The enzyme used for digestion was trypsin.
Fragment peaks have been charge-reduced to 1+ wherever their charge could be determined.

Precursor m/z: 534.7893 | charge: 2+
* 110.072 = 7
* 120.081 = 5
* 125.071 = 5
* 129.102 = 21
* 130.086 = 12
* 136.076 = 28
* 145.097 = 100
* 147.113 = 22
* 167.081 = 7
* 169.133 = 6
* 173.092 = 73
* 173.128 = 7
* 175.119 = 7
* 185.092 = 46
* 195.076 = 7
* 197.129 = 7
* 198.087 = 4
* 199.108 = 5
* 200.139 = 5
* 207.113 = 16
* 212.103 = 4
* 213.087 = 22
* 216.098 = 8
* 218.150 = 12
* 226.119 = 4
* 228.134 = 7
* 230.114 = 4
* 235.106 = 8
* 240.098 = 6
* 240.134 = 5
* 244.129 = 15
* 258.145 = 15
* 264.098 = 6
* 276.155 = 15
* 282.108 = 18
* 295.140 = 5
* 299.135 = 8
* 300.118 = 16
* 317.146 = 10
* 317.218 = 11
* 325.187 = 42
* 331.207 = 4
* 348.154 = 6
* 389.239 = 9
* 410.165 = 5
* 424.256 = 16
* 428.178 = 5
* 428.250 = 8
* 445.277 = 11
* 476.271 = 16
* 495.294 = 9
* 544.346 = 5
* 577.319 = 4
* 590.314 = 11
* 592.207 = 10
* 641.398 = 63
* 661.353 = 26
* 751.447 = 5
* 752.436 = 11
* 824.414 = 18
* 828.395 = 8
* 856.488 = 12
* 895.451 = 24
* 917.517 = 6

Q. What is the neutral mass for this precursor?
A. Using (m/z − 1.00728) × 2, the mass is 1067.564 Da.

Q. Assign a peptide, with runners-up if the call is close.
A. DPSQPVQVAK [almost certain, 99%]

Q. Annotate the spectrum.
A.
129.102,y(1)-H2O
130.086,y(1)-NH3
147.113,y(1)
185.092,a(2)
195.076,b(2)-H2O
200.139,y(2)-H2O
213.087,b(2)
218.150,y(2)
282.108,b(3)-H2O
300.118,b(3)
317.218,y(3)
325.187,int QPV
410.165,b(4)-H2O
424.256,int PVQV
428.178,b(4)
428.250,y(4)-NH3
445.277,y(4)
495.294,int PVQVA
544.346,y(5)
641.398,y(6)
752.436,y(7)-NH3
856.488,y(8)

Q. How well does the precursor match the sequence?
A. The computed m/z is 534.7878; the error is therefore +2.7 ppm.

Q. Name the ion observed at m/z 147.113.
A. For m/z 147.113, the assignment is y(1): the last residue (K), charge 1+.

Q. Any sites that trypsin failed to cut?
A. No site was missed.